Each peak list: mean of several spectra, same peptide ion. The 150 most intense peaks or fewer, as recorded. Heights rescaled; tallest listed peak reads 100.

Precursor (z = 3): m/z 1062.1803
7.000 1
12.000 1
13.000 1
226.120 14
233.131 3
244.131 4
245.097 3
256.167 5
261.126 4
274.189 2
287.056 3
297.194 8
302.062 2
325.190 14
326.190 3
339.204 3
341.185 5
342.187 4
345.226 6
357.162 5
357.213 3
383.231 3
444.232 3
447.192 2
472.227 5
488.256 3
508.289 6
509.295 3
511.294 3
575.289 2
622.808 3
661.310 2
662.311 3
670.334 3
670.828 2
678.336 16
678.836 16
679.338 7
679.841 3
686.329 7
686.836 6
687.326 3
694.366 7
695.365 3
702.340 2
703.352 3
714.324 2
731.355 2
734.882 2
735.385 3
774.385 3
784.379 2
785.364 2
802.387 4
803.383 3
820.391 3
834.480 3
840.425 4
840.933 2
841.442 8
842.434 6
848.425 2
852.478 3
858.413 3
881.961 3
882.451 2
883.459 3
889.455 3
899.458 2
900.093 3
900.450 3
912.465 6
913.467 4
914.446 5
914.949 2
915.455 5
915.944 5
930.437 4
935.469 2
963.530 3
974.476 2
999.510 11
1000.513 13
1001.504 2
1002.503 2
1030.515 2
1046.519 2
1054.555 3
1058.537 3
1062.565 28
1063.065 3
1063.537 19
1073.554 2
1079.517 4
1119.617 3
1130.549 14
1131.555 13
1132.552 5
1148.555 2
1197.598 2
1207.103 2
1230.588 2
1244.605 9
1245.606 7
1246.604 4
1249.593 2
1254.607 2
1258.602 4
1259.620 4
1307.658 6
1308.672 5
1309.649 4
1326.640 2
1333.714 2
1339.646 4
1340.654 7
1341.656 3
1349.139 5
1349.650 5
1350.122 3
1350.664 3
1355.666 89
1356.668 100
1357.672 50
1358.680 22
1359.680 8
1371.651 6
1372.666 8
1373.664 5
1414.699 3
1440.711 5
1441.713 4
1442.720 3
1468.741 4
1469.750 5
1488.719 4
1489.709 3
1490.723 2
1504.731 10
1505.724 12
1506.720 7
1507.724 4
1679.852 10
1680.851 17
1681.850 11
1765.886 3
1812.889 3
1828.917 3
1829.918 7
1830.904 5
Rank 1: IAATMENAQKGEIM(ox)PN(deam)IPQMSAFWYAVR, 99%
Modifications: oxidation on M14 and deamidation on N16; Elemental formula: C141H218N36O42S3; Share of listed intensity explained: 69%; Cleavages seen: 22 of 27; Source protein: Maltose/maltodextrin-binding periplasmic protein (malE, P0AEX9); Residues: 343-370; Taxon: Escherichia coli
Peak assignments:
mz,ion
1356.67,y11 13C
1355.67,y11
1357.67,y11 13C2
1358.68,y11 13C3
1680.85,y14
678.34,y11++
678.84,y11++ 13C
1130.55,y9
226.12,internal PQ
1131.56,y9 13C
1000.51,y8 13C
1505.72,b27++
999.51,y8
1681.85,y14 13C
1504.73,b14
1244.61,b12
841.44,y6
1245.61,b12 13C
694.37,y5
679.34,y11++ 13C2
1829.92,b17
1340.65,b13-NH3
508.29,y4
842.43,y6 13C
345.23,y3
912.47,y7
1349.65,y23++ 13C
1349.14,y23++
1469.75,y12 13C
1132.55,y9 13C2
914.45,y15++
1440.71,b14-CH4SO
1830.90,b17 13C
915.94,y15++ 13C3
256.17,b3
915.46,y15++ 13C2
357.16,internal PQM
244.13,internal AAT
1259.62,y10 13C
1258.60,y10
913.47,y7 13C
1339.65,b13-H2O
930.44,b9
261.13,internal IM(ox)
1441.71,b14-CH4SO 13C
802.39,b8
1246.60,b12 13C2
1468.74,y12
1442.72,b14-CH4SO 13C2
695.37,y5 13C
703.35,a7
1341.66,b13-NH3 13C
803.38,b8 13C
339.20,b4-H2O
622.81,b12++
679.84,y11++ 13C3
357.21,b4
245.10,internal M(ox)P
1812.89,b17-NH3
1058.54,b10
233.13,internal IM(ox)-CO
488.26,b5
735.39,y12++ 13C
1765.89,b17-CH4SO
774.39,a8
670.33,b13-H2O++
1414.70,y24++
509.30,y4 13C
785.36,b8-NH3
731.36,b7
914.95,y15++ 13C
447.19,internal GEIM(ox)
1001.50,y8 13C2
734.88,y12++
784.38,b8-H2O
274.19,y2
714.32,b7-NH3
670.83,b13-H2O++ 13C
1002.50,y8 13C3

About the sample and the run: The sample was sourced from Escherichia coli. The fragments were produced by HCD.